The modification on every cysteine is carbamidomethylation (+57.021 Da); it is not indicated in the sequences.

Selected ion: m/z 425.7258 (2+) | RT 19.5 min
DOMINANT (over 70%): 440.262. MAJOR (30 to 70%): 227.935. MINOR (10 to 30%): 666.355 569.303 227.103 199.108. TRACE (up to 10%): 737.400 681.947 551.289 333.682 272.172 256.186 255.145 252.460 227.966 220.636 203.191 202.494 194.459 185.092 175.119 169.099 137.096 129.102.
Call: [+42.0106]-AAPEPAPR, very strong
Calculated mass: 849.4345 Da; Intensity explained: 79%; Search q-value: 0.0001; Measured neutral mass: 849.437 Da; Stretches of unproven order: P5-A6
Labelled peaks: 169.099 internal AP, 175.119 y1, 185.092 b2, 199.108 internal PE-CO, 220.636 y4++, 227.103 internal PE, 255.145 y2-NH3, 272.172 y2, 333.682 y6++, 440.262 y4, 551.289 y5-H2O, 569.303 y5, 666.355 y6, 737.400 y7

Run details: The study covers Mus musculus and Heterocephalus glaber. Sample conditions: extract: in-gel tryptic digest. Peptides were generated by digestion with trypsin. Instrument: Orbitrap Exploris 480, HCD.